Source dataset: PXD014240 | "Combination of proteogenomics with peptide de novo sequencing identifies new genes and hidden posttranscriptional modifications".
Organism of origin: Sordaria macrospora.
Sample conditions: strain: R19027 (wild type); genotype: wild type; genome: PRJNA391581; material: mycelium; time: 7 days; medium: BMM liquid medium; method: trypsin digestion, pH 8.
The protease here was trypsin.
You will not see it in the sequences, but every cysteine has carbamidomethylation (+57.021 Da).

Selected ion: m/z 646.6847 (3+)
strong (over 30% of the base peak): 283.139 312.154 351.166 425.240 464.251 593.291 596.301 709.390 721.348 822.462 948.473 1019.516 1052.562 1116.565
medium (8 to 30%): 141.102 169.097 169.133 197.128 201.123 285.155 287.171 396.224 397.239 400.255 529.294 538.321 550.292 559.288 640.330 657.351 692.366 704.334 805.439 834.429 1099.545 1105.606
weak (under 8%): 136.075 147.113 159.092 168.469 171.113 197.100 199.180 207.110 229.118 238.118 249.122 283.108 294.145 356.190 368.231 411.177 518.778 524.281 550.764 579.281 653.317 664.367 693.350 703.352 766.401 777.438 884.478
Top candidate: LGNPVDLLPANLQEIGM[+15.9949]K (99%)
Mods: oxidation on M17
Chemical formula: C85H144N22O27S
Calculated monoisotopic mass: 1937.0292 Da
Explained intensity: 86%
Protein: S-adenosyl-L-methionine-dependent methyltransferase (SMACR_06301, A0A8S8Z9E5)
Protein positions: 276-293
Species: Sordaria macrospora
Order not fixed by the main ion series: L1-G2, P4-D6
Peaks accounted for:
ion	m/z
int(PA-CO)	141.102
y1	147.113
int(PA)	169.097
int(PV-CO)	169.133
b2	171.113
int(PV)	197.128
int(DL-CO)	201.123
int(DL)	229.118
int(PAN)	283.139
b3	285.155
y3-CH4SO	287.171
y2	294.145
int(PVD)	312.154
y3	351.166
int(NLQ)	356.190
int(LPAN)	396.224
y4-CH4SO	400.255
int(PVDL)	425.240
y4	464.251
int(PANLQ)	524.281
y5-CH4SO	529.294
int(PVDLL)	538.321
b6-NH3	579.281
y5	593.291
b6	596.301
int(PANLQE)	653.317
y6-CH4SO	657.351
b7-NH3	692.366
y6-H2O	703.352
y6-NH3	704.334
b7	709.390
y6	721.348
b8-NH3	805.439
b8	822.462
y7	834.429
y16^2	884.478
y8	948.473
y9	1019.516
y10-CH4SO	1052.562
y10-NH3	1099.545
y10	1116.565